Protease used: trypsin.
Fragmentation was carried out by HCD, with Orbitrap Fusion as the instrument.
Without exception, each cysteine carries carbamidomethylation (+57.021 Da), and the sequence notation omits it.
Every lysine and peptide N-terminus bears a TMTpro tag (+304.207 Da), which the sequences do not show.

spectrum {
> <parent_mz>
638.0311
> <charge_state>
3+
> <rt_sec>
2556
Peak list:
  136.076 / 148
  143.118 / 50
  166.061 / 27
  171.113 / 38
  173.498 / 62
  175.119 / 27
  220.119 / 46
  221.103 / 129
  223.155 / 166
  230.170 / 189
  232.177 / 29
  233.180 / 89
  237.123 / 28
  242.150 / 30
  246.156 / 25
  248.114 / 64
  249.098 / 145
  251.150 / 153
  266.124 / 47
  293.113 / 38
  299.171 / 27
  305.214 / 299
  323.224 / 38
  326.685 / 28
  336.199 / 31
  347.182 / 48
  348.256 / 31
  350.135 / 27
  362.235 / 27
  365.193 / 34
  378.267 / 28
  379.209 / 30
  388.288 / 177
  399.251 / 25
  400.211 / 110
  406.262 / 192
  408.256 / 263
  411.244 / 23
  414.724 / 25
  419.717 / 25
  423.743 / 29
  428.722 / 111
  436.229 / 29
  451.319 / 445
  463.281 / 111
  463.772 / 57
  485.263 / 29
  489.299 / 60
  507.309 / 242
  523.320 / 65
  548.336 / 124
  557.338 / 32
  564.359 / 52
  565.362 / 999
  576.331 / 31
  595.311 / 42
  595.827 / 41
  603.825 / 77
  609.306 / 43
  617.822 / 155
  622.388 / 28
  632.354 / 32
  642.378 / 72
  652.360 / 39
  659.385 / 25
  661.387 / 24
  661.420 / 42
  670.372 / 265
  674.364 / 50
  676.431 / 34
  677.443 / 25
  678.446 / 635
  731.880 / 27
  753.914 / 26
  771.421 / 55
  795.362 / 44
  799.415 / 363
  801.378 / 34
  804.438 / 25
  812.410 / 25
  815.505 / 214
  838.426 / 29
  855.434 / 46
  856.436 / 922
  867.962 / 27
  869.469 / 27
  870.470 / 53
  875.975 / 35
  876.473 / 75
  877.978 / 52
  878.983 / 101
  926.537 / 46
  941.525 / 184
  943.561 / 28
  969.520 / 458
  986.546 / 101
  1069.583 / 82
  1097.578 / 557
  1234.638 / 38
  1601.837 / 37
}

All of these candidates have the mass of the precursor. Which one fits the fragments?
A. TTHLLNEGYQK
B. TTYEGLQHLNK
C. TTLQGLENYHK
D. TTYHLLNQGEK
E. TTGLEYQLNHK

Candidate B: TTYEGLQHLNK.

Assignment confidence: very high
Annotated peaks: [(565.36, "y(2)"), (856.44, "b(5)"), (678.45, "y(3)"), (1097.58, "b(7)"), (969.52, "b(6)"), (451.32, "y(1)"), (799.42, "b(4)"), (305.21, "whole tag"), (670.37, "b(3)"), (408.26, "y(4) 2+"), (507.31, "b(2)"), (815.51, "y(4)"), (406.26, "b(1)"), (941.53, "a(6)"), (223.16, "HL-CO internal"), (617.82, "b(8) 2+"), (251.15, "HL internal"), (136.08, "immonium Y"), (548.34, "y(2)-NH3"), (1069.58, "a(7)"), (642.38, "a(3)"), (489.30, "b(2)-H2O"), (463.77, "y(5)-NH3 2+"), (771.42, "a(4)"), (143.12, "GL-CO internal"), (674.36, "b(9) 2+"), (266.12, "QH internal"), (926.54, "y(5)-NH3"), (609.31, "b(8)-NH3 2+"), (661.42, "y(3)-NH3"), (652.36, "b(3)-H2O"), (293.11, "YE internal"), (1234.64, "b(8)"), (171.11, "GL internal"), (365.19, "HLN internal"), (557.34, "y(7) 2+"), (632.35, "p-NH3 3+"), (379.21, "LQH internal"), (242.15, "LQ internal"), (436.23, "GLQH internal"), (838.43, "b(5)-H2O"), (378.27, "a(1)"), (943.56, "y(5)"), (350.14, "YEG internal"), (299.17, "GLQ internal"), (753.91, "y(10) 2+")]